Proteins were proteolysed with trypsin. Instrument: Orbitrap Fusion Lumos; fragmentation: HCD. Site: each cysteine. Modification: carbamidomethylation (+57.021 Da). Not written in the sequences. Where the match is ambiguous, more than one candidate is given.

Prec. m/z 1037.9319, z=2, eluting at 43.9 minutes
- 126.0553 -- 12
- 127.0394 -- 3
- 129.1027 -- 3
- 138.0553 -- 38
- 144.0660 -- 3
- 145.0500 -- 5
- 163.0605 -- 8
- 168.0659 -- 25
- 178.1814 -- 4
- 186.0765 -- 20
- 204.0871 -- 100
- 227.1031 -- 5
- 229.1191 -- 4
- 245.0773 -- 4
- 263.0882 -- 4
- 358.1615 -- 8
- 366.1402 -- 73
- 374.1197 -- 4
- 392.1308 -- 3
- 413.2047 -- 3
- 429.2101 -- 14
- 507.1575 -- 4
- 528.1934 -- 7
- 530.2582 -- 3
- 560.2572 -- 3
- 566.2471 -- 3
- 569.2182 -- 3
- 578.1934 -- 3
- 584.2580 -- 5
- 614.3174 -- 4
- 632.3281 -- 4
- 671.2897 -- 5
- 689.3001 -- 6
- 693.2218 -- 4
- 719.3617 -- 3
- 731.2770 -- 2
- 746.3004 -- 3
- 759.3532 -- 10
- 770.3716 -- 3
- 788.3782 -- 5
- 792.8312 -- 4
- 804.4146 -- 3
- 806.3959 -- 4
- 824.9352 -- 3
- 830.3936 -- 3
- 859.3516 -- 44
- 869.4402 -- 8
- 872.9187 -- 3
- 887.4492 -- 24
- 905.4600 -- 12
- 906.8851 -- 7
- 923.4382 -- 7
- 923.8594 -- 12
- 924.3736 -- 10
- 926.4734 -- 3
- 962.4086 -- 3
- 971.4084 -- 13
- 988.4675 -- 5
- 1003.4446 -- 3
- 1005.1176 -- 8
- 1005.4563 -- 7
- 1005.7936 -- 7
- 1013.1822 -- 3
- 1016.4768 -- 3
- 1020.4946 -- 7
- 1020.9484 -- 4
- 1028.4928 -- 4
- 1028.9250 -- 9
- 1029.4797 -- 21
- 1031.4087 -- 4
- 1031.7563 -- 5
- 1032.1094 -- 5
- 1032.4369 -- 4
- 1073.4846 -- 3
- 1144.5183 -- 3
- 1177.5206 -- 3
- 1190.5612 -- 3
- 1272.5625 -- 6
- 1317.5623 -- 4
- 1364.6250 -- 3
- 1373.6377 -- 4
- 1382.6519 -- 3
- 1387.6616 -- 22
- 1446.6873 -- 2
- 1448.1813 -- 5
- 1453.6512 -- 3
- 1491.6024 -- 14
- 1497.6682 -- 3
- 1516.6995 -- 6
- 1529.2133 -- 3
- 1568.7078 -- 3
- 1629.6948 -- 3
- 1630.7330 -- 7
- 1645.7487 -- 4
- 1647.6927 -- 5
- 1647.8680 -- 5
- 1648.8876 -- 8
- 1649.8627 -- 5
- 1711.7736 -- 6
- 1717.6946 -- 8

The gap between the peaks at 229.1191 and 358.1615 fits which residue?
gap=129.0424; residue=glutamate (E); residue mass=129.0426

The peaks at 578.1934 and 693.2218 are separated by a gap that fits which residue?
Peak-to-peak difference 115.0284; matches aspartate (D), residue mass 115.0269.

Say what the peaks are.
{"b2": 229.1191, "y2-H2O": 245.0773, "y2": 263.0882, "b3": 358.1615, "y3-H2O": 374.1197, "y3": 392.1308, "y4": 507.1575, "b5-H2O": 566.2471, "y5": 578.1934, "b5": 584.2580, "y6": 693.2218, "y13++": 746.3004, "y15++": 859.3516, "b16++": 906.8851, "b17-H2O++": 962.4086, "b17++": 971.4084, "prec-H2O++": 1028.9250, "b12-H2O": 1364.6250, "y13": 1491.6024, "b13": 1497.6682, "b14": 1568.7078, "y15": 1717.6946}

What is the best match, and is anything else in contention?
{"EVEPEPTEEKDVDADEED": "99%"}

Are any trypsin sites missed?
Cleavage did not occur after K10; the total is 1.